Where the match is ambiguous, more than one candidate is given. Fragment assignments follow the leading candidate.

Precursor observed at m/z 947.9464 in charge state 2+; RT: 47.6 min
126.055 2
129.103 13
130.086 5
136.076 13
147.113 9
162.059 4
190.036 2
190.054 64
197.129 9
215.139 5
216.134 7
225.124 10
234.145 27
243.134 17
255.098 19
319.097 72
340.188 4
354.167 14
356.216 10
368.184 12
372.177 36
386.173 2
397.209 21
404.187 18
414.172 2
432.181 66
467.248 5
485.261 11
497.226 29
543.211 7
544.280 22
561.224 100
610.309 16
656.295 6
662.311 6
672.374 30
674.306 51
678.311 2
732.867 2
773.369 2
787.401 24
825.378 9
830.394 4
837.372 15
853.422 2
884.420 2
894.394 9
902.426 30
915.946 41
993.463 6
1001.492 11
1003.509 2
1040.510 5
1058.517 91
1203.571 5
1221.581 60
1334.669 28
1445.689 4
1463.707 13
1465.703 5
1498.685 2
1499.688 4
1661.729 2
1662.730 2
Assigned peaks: {"147.11": "y1 +K", "234.15": "y2 +S", "397.21": "y3 +Y", "544.28": "y4 +F", "672.37": "y5 +K", "787.40": "y6 +D", "902.43": "y7 +D", "1001.49": "y8 +V", "1058.52": "y9 +G", "1221.58": "y10 +Y", "1334.67": "y11 +L", "1463.71": "y12 +E", "853.42": "y14 2+ +EL", "190.05": "b1 +[+42.0106]-M[+15.9949]", "319.10": "b2 +E", "432.18": "b3 +L", "561.22": "b4 +E", "674.31": "b5 +L", "837.37": "b6 +Y", "894.39": "b7 +G", "993.46": "b8 +V", "1498.69": "b12", "129.10": "y1-H2O", "130.09": "y1-NH3", "216.13": "y2-H2O", "884.42": "y7-H2O", "1040.51": "y9-H2O", "1203.57": "y10-H2O", "1445.69": "y12-H2O", "255.10": "b2-CH4SO", "368.18": "b3-CH4SO", "414.17": "b3-H2O", "497.23": "b4-CH4SO", "543.21": "b4-H2O", "610.31": "b5-CH4SO", "656.30": "b5-H2O", "773.37": "b6-CH4SO", "830.39": "b7-CH4SO", "162.06": "a1", "404.19": "a3", "915.95": "precursor-CH4SO 2+", "215.14": "int. EL-CO", "225.12": "int. EL-H2O", "243.13": "int. EL", "354.17": "int. ELE-H2O", "356.22": "int. LEL", "372.18": "int. ELE", "485.26": "int. ELEL", "136.08": "imm. Y", "1499.69": "b12 isotope"}
Putative peptide: [+42.0106]-M[+15.9949]ELELYGVDDKFYSK - firm, 99%
Modified residues: acetylation on the N-terminus and oxidation on M1
Matched intensity: 95%
Source protein: Tubulin-folding cofactor B (TBCB, Q99426)
Position in protein: 52-66
Taxon: Homo sapiens
Measured neutral mass: 1893.878 Da

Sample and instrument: The sample material stems from Homo sapiens. The experiment used HCD for fragmentation.